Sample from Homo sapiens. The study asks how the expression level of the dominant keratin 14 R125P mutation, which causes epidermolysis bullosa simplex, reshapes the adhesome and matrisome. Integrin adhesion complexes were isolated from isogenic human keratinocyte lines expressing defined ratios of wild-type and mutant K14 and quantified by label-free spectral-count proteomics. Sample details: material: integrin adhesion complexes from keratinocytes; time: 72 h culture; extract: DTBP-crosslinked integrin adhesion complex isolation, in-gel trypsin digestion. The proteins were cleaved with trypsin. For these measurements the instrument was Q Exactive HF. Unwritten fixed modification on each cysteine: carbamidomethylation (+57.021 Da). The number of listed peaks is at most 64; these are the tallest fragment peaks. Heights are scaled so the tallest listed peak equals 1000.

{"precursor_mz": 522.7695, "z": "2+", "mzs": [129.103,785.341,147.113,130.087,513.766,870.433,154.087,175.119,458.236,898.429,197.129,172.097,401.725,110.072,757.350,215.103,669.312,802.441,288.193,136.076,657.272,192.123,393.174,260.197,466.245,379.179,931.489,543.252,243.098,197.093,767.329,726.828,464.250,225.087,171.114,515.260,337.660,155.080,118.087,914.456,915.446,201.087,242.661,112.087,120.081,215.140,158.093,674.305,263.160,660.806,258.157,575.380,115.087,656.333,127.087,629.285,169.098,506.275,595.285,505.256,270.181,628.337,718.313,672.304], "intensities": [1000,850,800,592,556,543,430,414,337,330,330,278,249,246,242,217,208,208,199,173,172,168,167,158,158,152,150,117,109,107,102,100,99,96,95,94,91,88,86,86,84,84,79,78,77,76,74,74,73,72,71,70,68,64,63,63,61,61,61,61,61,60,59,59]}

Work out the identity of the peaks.
147.113 y1 +K; 260.197 y2 +I; 802.441 y6; 401.725 y6^2+; 931.489 y7 +E; 466.245 y7^2+; 243.098 b2 +[Acetyl]-AE; 785.341 b6; 393.174 b6^2+; 898.429 b7 +I; 129.103 y1-H2O; 130.087 y1-NH3; 914.456 y7-NH3; 225.087 b2-H2O; 767.329 b6-H2O; 215.103 a2; 757.350 a6; 870.433 a7; 513.766 precursor-H2O^2+; 543.252 EREQ internal; 112.087 Imm-R-NH3

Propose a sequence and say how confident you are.
[Acetyl]-AEEREQIK (prob. 85%)